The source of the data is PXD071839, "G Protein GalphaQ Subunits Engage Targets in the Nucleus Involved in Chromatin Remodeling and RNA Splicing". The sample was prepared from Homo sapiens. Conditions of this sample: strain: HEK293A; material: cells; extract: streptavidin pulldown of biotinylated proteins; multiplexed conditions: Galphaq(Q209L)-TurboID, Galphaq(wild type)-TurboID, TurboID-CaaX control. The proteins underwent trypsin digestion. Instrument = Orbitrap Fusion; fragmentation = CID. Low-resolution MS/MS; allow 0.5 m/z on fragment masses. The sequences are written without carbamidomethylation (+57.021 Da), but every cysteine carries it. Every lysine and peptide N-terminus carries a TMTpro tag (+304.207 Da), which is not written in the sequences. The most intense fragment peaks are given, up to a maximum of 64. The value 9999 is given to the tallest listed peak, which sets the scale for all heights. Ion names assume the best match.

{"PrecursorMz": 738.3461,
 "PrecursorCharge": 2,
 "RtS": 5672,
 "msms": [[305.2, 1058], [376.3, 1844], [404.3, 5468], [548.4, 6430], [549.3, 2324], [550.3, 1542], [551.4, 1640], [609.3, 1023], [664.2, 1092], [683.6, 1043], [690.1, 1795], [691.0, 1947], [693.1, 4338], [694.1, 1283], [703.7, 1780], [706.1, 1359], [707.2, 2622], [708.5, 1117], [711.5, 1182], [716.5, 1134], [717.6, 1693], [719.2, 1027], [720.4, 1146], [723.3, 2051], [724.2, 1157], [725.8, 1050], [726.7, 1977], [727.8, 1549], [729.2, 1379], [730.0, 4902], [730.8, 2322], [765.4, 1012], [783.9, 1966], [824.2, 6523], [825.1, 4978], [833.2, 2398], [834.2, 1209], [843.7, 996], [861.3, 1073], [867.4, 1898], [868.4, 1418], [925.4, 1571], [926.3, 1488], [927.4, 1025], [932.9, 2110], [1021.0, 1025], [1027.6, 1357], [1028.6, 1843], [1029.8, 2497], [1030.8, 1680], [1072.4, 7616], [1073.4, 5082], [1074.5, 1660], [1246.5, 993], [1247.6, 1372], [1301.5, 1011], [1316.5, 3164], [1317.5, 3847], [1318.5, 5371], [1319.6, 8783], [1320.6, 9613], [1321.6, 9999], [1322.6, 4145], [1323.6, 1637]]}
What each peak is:
ion	m/z
y4	609.3
y4²⁺	305.2
y6	765.4
y7	925.4
y8	1072.4
b1	404.3
b2	551.4
b3	711.5
b5	867.4
b6	1027.6
b8	1301.5
a1	376.3
precursor-H2O²⁺	729.2
y8 13C	1073.4
Match: VFCGVCCNR (confidence 99%)
Mods: only the fixed ones
Matched intensity: 20%
Bonds covered: 6 of 8
Protein match: Zinc finger FYVE domain-containing protein 16 (ZFYVE16, Q7Z3T8)
Neutral mass: 1474.678 Da